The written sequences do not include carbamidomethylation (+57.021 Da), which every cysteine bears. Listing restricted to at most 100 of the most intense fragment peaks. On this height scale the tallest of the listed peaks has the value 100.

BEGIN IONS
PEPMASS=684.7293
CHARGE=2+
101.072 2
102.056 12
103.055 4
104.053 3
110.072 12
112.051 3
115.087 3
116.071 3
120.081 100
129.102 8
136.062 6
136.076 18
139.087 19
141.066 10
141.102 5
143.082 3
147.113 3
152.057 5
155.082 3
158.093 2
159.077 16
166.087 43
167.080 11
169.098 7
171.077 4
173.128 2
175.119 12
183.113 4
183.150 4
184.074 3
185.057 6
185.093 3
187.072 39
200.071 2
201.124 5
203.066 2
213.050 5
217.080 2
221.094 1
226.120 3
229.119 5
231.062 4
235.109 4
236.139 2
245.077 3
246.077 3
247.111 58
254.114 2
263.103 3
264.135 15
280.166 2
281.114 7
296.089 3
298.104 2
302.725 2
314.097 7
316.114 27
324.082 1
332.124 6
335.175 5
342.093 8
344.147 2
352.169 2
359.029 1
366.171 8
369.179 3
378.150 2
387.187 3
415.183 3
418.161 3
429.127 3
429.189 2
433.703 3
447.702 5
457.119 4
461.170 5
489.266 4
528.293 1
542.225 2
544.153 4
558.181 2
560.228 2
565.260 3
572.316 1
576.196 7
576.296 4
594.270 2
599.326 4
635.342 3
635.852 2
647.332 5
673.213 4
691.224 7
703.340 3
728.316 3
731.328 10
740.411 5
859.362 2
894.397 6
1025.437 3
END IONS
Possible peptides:
  GEEVFS[Phospho]DEDDF: 0.99
Calculated mass: 1367.4442 Da; Error: -0.1 ppm; Intensity explained: 36%; Bonds covered: 5 of 10; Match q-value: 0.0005; Source protein: Elongation factor 3 (NCU07922, Q7S9Z6); Order not fixed by the main ion series: G1-E2, F5-D9
Fragment annotation: E immonium (102.056), F immonium (120.081), a2 (159.077), y1 (166.087), b2 (187.072), y2-H2O (263.103), y2 (281.114), b3-H2O (298.104), b3 (316.114), a4 (387.187), b4 (415.183)

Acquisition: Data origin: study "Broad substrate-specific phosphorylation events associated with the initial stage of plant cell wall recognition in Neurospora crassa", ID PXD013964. Organism: Neurospora crassa. Protein cleavage by trypsin. Acquisition instrument: Q Exactive.